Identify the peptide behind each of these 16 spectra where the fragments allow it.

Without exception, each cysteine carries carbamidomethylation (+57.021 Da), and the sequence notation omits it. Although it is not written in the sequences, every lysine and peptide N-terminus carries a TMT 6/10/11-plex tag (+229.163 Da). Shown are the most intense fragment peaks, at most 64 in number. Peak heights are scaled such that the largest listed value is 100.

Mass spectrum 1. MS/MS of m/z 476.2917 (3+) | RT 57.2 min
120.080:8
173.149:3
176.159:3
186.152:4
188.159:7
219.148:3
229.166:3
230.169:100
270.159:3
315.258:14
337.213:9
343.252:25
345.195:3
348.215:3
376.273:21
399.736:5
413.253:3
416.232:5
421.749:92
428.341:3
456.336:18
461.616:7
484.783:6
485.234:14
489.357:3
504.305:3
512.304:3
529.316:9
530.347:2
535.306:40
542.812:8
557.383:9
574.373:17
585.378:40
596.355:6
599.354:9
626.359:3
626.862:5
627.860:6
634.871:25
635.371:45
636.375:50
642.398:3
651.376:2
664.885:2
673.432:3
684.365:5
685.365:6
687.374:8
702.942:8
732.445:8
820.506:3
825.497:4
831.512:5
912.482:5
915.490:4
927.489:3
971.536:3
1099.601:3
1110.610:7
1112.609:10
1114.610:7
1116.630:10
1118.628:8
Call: no reliable match

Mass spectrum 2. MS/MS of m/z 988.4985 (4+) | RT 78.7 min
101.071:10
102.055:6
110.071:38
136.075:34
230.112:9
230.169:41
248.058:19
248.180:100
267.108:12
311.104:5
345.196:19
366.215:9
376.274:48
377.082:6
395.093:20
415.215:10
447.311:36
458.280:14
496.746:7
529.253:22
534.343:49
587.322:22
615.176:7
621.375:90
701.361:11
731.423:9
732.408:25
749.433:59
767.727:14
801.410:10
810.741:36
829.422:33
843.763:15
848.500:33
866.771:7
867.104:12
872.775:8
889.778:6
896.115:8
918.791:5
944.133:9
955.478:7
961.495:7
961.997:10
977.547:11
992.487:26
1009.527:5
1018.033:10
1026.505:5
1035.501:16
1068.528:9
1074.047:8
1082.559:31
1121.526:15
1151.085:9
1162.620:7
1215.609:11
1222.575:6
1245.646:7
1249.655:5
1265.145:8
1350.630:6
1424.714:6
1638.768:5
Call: DIENQYETQITQIEHEVSSSGQEVQSSAKEV - strong
Ions assigned:
101.071  imm Q
102.055  imm E
110.071  imm H
136.075  imm Y
230.169  intact tag
345.196  b1
458.280  b2
587.322  b3
701.361  b4
829.422  b5
977.547  y7
992.487  b6
1121.526  b7
1222.575  b8
1350.630  b9
1638.768  b27 2+

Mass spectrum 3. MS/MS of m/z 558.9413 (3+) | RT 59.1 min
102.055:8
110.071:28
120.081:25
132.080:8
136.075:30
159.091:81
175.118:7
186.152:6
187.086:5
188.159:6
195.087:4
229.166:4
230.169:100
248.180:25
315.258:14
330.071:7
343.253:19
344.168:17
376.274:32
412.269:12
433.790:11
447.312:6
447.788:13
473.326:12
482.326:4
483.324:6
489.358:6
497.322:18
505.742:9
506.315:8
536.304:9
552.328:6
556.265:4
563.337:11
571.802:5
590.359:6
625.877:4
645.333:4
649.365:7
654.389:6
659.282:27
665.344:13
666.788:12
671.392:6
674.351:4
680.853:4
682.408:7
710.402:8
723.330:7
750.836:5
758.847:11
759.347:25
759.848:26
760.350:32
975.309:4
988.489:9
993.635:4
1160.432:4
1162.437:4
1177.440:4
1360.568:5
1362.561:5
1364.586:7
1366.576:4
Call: IYGFYDECK and a sodium ion in place of a proton (+21.982 Da), position not fixed by the fragments - strong
Ions assigned:
120.081  imm F
136.075  imm Y
230.169  intact tag
315.258  a1
343.253  b1
344.168  y3 2+
376.274  y1
506.315  b2
536.304  y2
563.337  b3
666.788  y8 2+
682.408  a4
710.402  b4
988.489  b6

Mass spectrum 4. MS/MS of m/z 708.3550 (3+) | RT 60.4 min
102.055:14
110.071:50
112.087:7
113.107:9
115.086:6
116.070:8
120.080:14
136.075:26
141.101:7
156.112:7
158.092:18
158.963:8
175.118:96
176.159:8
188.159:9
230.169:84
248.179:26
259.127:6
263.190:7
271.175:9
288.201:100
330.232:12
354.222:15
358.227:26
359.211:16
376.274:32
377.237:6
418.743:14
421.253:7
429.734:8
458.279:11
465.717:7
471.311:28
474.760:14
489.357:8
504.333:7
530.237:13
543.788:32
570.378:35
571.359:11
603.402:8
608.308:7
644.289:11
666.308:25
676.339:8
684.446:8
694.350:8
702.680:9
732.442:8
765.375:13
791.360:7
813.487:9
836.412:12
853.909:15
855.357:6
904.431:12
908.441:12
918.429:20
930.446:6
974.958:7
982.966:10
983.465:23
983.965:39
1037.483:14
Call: QLVHELDEAEYQEIR, carrying a sodium ion in place of a proton (+21.982 Da) at an undetermined site - strong
Ions assigned:
102.055  imm E
110.071  imm H
112.087  imm R-NH3
136.075  imm Y
158.092  y1-NH3
175.118  y1
230.169  intact tag
271.175  y2-NH3
288.201  y2
330.232  a1
354.222  b4 2+
358.227  b1
418.743  b5 2+
471.311  b2
530.237  y8 2+
570.378  b3
608.308  b8 2+
644.289  y10 2+
702.680  parent-NH3 3+
853.909  b12 2+
908.441  y7
918.429  b13 2+

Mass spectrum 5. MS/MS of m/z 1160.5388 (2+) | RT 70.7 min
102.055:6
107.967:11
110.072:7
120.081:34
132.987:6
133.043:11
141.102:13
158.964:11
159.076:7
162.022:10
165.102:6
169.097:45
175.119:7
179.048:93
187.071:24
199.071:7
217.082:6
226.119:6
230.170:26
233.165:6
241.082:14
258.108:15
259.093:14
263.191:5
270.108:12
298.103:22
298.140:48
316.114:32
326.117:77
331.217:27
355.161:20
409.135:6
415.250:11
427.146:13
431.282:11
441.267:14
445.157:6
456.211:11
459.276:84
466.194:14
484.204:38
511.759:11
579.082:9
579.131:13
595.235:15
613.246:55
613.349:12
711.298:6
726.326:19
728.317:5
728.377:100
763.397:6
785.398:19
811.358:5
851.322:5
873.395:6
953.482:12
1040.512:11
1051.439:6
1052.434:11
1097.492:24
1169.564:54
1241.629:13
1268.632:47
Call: TQPGDGPASEVPAEGEEIFC with an M+1 precursor - very strong
Ions assigned:
102.055  imm E
120.081  imm F
133.043  imm C(cam)
141.102  int(PA-CO)
159.076  int(AS)
169.097  int(PA)
179.048  y1
187.071  int(EG)
199.071  int(SE-H2O)
217.082  int(SE)
226.119  int(QP)
230.170  intact tag
241.082  int(EE-H2O)
258.108  int(AEG)
259.093  int(EE)
270.108  int(PGD)
298.103  int(EGE-H2O)
298.140  int(PAE)
316.114  int(EGE)
326.117  y2
331.217  b1
355.161  int(PAEG)
431.282  a2
441.267  b2-H2O
445.157  int(EGEE)
459.276  b2
484.204  int(PAEGE)
613.246  int(PAEGEE)
613.349  b4
728.377  b5
785.398  b6
953.482  b8
1040.512  b9
1051.439  y9
1052.434  y9 iso1
1169.564  b10
1268.632  b11

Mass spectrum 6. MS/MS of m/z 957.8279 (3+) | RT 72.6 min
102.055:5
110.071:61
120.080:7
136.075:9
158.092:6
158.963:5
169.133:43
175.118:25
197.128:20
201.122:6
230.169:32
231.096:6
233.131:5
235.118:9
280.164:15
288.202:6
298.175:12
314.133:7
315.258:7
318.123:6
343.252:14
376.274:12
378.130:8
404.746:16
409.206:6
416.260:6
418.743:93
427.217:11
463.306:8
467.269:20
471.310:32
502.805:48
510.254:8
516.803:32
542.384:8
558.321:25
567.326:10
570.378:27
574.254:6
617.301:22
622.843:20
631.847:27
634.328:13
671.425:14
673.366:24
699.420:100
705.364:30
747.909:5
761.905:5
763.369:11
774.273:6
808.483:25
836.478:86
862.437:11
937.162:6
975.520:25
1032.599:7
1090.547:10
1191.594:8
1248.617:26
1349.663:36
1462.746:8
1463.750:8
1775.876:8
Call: LQVEHPVTEM[+15.9949]ITGTDLVEW[+31.9898]QLR - strong
Ions assigned:
102.055  imm E
110.071  imm H
158.092  y1-NH3
169.133  int(PV-CO)
175.118  y1
197.128  int(PV)
201.122  int(VT)
230.169  intact tag
231.096  int(TE)
235.118  int(HP)
280.164  int(PVT-H2O)
288.202  y2
298.175  int(PVT)
315.258  a1
343.252  b1
378.130  int(TEM[+15.9949])
416.260  y3
418.743  b5 2+
427.217  int(PVTE)
467.269  b6 2+
471.310  b2
516.803  b7 2+
542.384  a3
558.321  b8-H2O 2+
567.326  b8 2+
570.378  b3
574.254  int(PVTEM[+15.9949])
617.301  y4-NH3
622.843  b9-H2O 2+
631.847  b9 2+
634.328  y4
671.425  a4
699.420  b4
705.364  b10 2+
761.905  b11 2+
763.369  y5
808.483  a5
836.478  b5
862.437  y6
975.520  y7
1032.599  b7
1090.547  y8
1191.594  y9
1248.617  y10
1349.663  y11
1462.746  y12
1463.750  y12 iso1
1775.876  y15-CH4SO

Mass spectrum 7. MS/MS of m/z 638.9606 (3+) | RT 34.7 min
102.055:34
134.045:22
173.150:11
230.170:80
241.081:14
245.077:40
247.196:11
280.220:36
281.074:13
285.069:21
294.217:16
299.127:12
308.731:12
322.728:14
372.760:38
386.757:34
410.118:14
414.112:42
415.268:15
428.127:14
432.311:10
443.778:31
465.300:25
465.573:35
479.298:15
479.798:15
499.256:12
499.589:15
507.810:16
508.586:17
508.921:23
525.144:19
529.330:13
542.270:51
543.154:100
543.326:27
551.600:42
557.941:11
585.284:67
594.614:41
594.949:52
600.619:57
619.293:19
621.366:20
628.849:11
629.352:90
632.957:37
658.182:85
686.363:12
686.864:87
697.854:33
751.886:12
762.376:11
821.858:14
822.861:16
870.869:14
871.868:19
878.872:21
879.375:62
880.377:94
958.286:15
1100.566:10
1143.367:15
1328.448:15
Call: KGQGGAGAGDDEEED and a sodium ion in place of a proton (+21.982 Da), position not fixed by the fragments - strong
Ions assigned:
102.055  imm E
134.045  y1
230.170  intact tag
245.077  y2-H2O
294.217  b1 2+
322.728  b2 2+
386.757  b3 2+
410.118  int(EE[+21.9819]E)
414.112  y3
415.268  b4 2+
443.778  b5 2+
479.298  b6 2+
479.798  b6 2+ iso1
507.810  b7 2+
525.144  y4-H2O
543.154  y4
543.326  b8 2+
629.352  b10 2+
632.957  parent-H2O 3+
658.182  y5
686.864  b11 2+
958.286  y9
1143.367  y12
1328.448  y14

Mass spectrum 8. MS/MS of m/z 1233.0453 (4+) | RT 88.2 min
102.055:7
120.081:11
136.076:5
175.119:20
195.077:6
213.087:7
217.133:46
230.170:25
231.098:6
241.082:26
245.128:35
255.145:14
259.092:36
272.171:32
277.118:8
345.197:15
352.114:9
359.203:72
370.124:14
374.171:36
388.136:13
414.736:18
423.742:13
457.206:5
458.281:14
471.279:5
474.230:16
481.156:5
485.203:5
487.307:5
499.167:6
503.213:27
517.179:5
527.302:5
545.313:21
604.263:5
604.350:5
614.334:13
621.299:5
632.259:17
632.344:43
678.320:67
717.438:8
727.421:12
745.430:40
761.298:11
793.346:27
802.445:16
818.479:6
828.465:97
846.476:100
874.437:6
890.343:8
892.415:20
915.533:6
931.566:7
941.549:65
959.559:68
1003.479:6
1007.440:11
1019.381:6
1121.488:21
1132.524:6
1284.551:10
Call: DLSSLTIPFEEEEEEEEEEEKEEEEM[+15.9949]YNDVDGFDSPR with an M+2 precursor - strong
Ions assigned:
102.055  imm E
120.081  imm F
136.076  imm Y
175.119  y1
217.133  int(PF-CO)
230.170  intact tag
231.098  int(EE-CO)
241.082  int(EE-H2O)
245.128  int(PF)
255.145  y2-NH3
259.092  int(EE)
272.171  y2
277.118  int(FE)
345.197  b1
359.203  y3
370.124  int(EEE-H2O)
374.171  int(PFE)
388.136  int(EEE)
457.206  y4-NH3
458.281  b2
474.230  y4
487.307  int(EK)
503.213  int(PFEE)
517.179  int(EEEE)
527.302  b3-H2O
545.313  b3
604.350  a4
614.334  b4-H2O
621.299  y5
632.259  int(PFEEE)
632.344  b4
678.320  y6
717.438  a5
727.421  b5-H2O
745.430  b5
761.298  int(PFEEEE)
793.346  y7
818.479  a6
828.465  b6-H2O
846.476  b6
892.415  y8
931.566  a7
941.549  b7-H2O
959.559  b7
1007.440  y9
1121.488  y10
1284.551  y11

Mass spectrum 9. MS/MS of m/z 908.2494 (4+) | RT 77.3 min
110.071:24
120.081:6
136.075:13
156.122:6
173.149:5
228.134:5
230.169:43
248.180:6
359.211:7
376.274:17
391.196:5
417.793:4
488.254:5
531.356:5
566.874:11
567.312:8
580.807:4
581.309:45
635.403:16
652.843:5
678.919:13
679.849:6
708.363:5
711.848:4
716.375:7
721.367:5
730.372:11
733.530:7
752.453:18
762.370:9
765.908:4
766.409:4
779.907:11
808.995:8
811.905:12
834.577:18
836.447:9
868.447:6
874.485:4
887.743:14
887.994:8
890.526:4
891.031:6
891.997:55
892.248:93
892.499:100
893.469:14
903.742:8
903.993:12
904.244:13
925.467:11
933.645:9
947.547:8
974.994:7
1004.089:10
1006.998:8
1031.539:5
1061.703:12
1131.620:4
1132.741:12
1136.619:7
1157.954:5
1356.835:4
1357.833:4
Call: EENKSDM[+15.9949]NTVLNYIFSHAQVTKK with an M+1 precursor - very strong
Ions assigned:
110.071  imm H
120.081  imm F
136.075  imm Y
228.134  int(LN)
230.169  intact tag
359.211  b1
376.274  y1
391.196  int(LNY)
417.793  y3 2+
488.254  b2
531.356  y5 2+
566.874  y6 2+
581.309  b6 2+
635.403  y7 2+
678.919  y8 2+
711.848  b8 2+
733.530  y2
752.453  y9 2+
762.370  b9 2+
808.995  y10 2+
811.905  b10 2+
834.577  y3
868.447  b11 2+
890.526  y11 2+
891.031  y11 2+ iso1
891.997  parent-CH4SO 4+
892.248  parent-CH4SO 4+ iso1
892.499  parent-CH4SO 4+ iso2
903.742  parent-NH3 4+
903.993  parent-NH3 4+ iso1
904.244  parent-NH3 4+ iso2
925.467  b12 2+
933.645  y4
947.547  y12 2+
1004.089  y13 2+
1006.998  b13 2+
1061.703  y5
1132.741  y6
1356.835  y8
1357.833  y8 iso1

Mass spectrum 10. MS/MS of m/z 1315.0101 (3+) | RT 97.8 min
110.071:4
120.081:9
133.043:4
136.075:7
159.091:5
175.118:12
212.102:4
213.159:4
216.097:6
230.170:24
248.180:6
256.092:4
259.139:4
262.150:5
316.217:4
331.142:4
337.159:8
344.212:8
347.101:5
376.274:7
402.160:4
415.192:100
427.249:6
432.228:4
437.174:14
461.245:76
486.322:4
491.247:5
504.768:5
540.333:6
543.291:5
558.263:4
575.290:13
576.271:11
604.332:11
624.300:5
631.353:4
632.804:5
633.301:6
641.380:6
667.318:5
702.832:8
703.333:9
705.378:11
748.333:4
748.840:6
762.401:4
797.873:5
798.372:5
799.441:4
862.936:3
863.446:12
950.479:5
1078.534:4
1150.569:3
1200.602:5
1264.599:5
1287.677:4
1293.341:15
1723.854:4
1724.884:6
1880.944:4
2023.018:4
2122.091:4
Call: NM[+15.9949]ITGTSQADCAVLIVAAGVGEFEAGISKN[+0.9840]GQTR with an M+2 precursor - strong
Ions assigned:
120.081  imm F
133.043  imm C(cam)
175.118  y1
230.170  intact tag
259.139  y2-NH3
316.217  a1
331.142  int(CAV)
344.212  b1
347.101  int(ADC)
402.160  int(SQAD)
427.249  b2-CH4SO
461.245  y4
491.247  b2
540.333  b3-CH4SO
558.263  y5-H2O
576.271  y5
604.332  b3
631.353  y10 2+
641.380  b4-CH4SO
705.378  b4
762.401  b5
863.446  b6
950.479  b7
1078.534  b8
1200.602  b10-CH4SO
1264.599  b10

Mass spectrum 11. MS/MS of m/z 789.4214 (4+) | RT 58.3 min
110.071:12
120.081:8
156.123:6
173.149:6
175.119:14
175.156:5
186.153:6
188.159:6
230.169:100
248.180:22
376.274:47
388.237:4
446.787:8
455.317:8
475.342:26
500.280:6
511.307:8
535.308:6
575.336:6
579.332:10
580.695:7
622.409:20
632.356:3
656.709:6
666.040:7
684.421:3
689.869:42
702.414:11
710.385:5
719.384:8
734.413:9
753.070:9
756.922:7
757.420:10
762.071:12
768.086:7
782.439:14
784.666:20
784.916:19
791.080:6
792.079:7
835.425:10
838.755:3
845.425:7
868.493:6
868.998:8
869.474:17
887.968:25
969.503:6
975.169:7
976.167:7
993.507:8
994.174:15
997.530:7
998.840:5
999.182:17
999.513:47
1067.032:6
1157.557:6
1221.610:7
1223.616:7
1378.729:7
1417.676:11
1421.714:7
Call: GTFKEQNDKPYCQSCFVK with an M+2 precursor - very strong
Ions assigned:
120.081  imm F
230.169  intact tag
376.274  y1
388.237  b2
446.787  b4 2+
455.317  int(KP)
475.342  y2
511.307  b5 2+
535.308  b3
575.336  b6 2+
579.332  b9 3+
622.409  y3
632.356  b7 2+
666.040  b11 3+
689.869  b8 2+
719.384  b12 3+
762.071  b13 3+
782.439  y4
784.666  parent-NH3 4+
784.916  parent-NH3 4+ iso1
791.080  b14 3+
868.493  b9 2+
868.998  b9 2+ iso1
869.474  y5
887.968  y10 2+
993.507  y12-H2O 2+
997.530  y6
1157.557  y7
1378.729  b8
1417.676  y9

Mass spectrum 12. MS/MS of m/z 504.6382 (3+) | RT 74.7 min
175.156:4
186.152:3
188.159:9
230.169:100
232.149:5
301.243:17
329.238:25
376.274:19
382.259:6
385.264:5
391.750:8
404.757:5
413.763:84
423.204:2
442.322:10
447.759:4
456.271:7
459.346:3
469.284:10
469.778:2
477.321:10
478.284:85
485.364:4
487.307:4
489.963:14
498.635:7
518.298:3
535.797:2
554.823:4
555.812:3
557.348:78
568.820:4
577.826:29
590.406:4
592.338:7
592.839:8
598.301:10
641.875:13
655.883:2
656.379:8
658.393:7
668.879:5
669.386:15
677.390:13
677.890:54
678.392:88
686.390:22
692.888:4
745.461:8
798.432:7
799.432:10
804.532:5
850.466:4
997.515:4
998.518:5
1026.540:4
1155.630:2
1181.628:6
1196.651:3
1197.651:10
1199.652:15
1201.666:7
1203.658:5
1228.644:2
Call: VLDELTLTK, carrying a sodium ion in place of a proton (+21.982 Da) at an undetermined site - strong
Ions assigned:
230.169  intact tag
301.243  a1
329.238  b1
376.274  y1
442.322  b2
477.321  y2
478.284  y6 2+
498.635  parent-H2O 3+
535.797  y7 2+
557.348  b3
590.406  y3
592.338  y8 2+
592.839  y8 2+ iso1
804.532  y5

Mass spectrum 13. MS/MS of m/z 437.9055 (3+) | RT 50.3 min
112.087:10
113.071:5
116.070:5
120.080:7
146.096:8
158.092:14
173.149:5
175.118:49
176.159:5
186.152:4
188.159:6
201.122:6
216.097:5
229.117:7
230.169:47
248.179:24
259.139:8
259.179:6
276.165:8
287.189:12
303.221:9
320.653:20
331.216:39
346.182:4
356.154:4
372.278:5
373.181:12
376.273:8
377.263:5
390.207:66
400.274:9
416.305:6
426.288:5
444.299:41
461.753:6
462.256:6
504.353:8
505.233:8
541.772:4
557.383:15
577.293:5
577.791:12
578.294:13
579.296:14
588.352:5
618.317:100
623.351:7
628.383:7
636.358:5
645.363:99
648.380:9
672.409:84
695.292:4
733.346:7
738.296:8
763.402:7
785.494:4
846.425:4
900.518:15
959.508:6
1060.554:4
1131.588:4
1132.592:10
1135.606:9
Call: TLLDIDNTR + a sodium ion in place of a proton (+21.982 Da) (site open) - strong
Ions assigned:
112.087  imm R-NH3
158.092  y1-NH3
175.118  y1
201.122  int(LD-CO)
216.097  int(NT)
229.117  int(LD)
230.169  intact tag
259.139  y2-NH3
276.165  y2
303.221  a1
320.653  y5 2+
331.216  b1
373.181  y3-NH3
390.207  y3
416.305  a2
426.288  b2-H2O
444.299  b2
557.383  b3
672.409  b4
738.296  y6-NH3
785.494  b5

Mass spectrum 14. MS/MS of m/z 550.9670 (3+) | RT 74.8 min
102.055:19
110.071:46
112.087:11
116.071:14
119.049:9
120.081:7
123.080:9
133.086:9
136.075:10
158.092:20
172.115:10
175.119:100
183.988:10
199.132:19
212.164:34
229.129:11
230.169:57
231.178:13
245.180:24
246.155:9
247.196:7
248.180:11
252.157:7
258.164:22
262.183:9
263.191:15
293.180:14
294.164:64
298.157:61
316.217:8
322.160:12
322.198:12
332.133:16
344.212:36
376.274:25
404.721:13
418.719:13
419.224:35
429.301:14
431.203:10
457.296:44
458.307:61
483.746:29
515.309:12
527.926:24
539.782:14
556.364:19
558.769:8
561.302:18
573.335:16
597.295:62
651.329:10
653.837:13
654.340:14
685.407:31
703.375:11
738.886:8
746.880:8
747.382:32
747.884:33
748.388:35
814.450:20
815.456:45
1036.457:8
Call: NIVEEIEDLVAR + a sodium ion in place of a proton (+21.982 Da) (site open) - strong
Ions assigned:
102.055  imm E
112.087  imm R-NH3
158.092  y1-NH3
175.119  y1
229.129  y2-NH3
230.169  intact tag
246.155  y2
316.217  a1
344.212  b1
429.301  a2
457.296  b2
458.307  y4
483.746  y8 2+
556.364  b3
573.335  y5
654.340  y11 2+
685.407  b4
815.456  y7

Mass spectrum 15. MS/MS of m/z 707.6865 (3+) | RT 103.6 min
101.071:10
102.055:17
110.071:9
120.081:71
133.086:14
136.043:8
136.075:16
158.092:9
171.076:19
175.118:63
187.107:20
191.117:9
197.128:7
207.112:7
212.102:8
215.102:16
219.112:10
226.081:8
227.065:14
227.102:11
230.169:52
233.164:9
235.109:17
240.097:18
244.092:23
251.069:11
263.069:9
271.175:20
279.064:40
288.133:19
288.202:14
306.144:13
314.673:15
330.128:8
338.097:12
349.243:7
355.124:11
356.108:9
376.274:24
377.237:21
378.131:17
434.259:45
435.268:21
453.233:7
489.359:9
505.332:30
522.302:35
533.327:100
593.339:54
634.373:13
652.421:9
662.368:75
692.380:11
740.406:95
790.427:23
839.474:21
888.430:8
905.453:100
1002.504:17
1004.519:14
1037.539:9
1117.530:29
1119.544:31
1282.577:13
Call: FGVEQDVDM[+31.9898]VFASFIR - strong
Ions assigned:
101.071  imm Q
102.055  imm E
120.081  imm F
158.092  y1-NH3
175.118  y1
187.107  int(DV-CO)
191.117  int(FA-CO)
215.102  int(DV)
219.112  int(FA)
230.169  intact tag
244.092  int(QD)
251.069  int(DM[+31.9898]-CO)
271.175  y2-NH3
279.064  int(DM[+31.9898])
288.133  int(FAS-H2O)
288.202  y2
306.144  int(FAS)
330.128  int(DVD)
349.243  a1
377.237  b1
378.131  int(VDM[+31.9898])
434.259  b2
435.268  y3
505.332  a3
522.302  y4
533.327  b3
593.339  y5
634.373  a4
662.368  b4
740.406  y6
790.427  b5
839.474  y7
888.430  b6-NH3
905.453  b6
1002.504  y8
1004.519  b7
1117.530  y9
1119.544  b8
1282.577  b9

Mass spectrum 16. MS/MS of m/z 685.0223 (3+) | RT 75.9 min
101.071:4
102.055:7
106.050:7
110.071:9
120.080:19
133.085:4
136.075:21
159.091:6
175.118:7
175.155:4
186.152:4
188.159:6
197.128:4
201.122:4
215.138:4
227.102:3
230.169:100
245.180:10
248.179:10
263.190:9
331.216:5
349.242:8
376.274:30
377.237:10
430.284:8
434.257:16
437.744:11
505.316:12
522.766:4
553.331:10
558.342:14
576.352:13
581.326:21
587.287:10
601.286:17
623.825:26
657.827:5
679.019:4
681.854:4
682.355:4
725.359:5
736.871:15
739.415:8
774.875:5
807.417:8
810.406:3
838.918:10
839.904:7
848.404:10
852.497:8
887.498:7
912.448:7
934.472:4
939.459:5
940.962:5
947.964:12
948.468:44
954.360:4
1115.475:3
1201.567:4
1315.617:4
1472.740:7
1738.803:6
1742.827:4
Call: FGFPEGSVELYAEK + a sodium ion in place of a proton (+21.982 Da) (site open) - strong
Ions assigned:
102.055  imm E
120.080  imm F
136.075  imm Y
227.102  int(PE)
230.169  intact tag
349.242  a1
376.274  y1
377.237  b1
434.257  b2
505.316  y2
553.331  a3
558.342  y3-H2O
576.352  y3
581.326  b3
623.825  y9 2+
679.019  parent-H2O 3+
736.871  y11 2+
739.415  y4
807.417  b5
810.406  y12 2+
838.918  y13 2+
852.497  y5
1201.567  b9
1472.740  y11

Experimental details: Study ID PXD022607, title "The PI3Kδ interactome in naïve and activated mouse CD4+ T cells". Taxon: Mus musculus. Affinity purification of biotin-tagged PI3K p110δ from primary mouse CD4+ T cells, compared with control purifications from BirA-only mice, identifies the p110δ interactome. Purifications from unstimulated and TCR-stimulated cells were compared, and the interactome of naïve CD4+ T cells was compared with that of IL-2-expanded T cell blasts. Three independent experiments were TMT10plex-labelled and pooled. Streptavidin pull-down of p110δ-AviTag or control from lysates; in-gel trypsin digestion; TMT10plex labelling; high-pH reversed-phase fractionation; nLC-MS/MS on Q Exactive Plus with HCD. The enzyme used for digestion was trypsin. Run on Q Exactive Plus, fragmented with HCD.